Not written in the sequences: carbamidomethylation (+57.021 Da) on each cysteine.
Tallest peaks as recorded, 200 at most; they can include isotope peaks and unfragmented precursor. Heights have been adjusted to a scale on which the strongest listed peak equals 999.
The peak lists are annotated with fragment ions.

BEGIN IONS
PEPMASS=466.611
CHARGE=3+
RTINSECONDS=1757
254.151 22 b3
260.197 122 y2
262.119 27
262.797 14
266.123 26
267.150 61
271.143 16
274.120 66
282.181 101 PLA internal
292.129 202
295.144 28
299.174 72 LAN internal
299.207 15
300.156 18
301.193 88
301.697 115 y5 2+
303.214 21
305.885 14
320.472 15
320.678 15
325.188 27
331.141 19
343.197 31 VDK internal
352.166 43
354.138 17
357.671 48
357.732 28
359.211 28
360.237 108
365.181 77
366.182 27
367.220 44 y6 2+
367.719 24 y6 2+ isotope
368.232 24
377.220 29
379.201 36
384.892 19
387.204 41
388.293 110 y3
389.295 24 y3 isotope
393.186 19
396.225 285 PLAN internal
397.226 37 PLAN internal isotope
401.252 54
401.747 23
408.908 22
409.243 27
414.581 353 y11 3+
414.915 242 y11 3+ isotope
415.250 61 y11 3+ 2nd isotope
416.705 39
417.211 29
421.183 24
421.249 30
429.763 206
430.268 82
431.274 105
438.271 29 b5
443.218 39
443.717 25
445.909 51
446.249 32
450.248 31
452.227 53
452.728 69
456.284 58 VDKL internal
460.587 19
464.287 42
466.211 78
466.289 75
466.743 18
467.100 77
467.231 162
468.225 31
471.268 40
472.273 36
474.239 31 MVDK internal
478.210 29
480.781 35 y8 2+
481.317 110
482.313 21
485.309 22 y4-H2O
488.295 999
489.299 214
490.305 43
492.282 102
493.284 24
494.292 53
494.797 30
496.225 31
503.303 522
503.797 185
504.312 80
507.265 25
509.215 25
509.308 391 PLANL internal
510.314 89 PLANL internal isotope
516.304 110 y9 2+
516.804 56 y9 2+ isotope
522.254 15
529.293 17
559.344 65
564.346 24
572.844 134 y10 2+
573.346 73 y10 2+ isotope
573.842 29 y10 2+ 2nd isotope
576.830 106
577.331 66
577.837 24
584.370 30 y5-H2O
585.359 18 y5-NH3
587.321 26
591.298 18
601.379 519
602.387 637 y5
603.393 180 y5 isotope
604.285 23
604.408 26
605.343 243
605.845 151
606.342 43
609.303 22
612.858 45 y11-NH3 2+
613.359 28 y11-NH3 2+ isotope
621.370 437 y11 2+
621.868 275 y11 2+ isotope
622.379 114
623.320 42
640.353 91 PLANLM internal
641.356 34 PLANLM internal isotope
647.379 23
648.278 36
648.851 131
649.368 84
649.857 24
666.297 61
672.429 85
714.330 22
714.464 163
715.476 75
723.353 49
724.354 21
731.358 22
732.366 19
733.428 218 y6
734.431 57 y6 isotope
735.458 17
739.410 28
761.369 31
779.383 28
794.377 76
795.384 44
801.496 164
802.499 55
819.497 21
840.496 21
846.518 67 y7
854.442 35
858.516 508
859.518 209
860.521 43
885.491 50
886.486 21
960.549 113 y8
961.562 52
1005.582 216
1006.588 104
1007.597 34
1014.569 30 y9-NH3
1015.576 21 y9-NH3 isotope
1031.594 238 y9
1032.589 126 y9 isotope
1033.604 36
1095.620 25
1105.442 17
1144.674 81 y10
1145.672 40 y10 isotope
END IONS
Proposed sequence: GVPLANLMVDKLK - 99%
PTMs: none
Formula: C63H112N16O17S
Explained intensity: 37%
Backbone bonds with an ion: 9 of 12
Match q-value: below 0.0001
Likely also present: TSGFFGSLLGAGKR (3+, m/z 466.59): 303.214 (y2), 360.237 (y3), 431.274 (y4), 488.295 (y5), 601.379 (y6), 714.464 (y7), 801.496 (y8), 858.516 (y9), 1005.582 (y10)

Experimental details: Sample: Myxococcus xanthus. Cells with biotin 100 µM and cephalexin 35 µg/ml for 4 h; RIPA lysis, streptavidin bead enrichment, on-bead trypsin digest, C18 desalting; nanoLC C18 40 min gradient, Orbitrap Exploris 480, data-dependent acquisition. Experimental condition: material: cells; treatment: biotin 100 µM and cephalexin 35 µg/ml; time: 4 h; medium: 1% CTT liquid medium; extract: streptavidin enrichment of biotinylated proteins, on-bead tryptic digest. Digestion: trypsin. Acquisition: HCD on Orbitrap Exploris 480.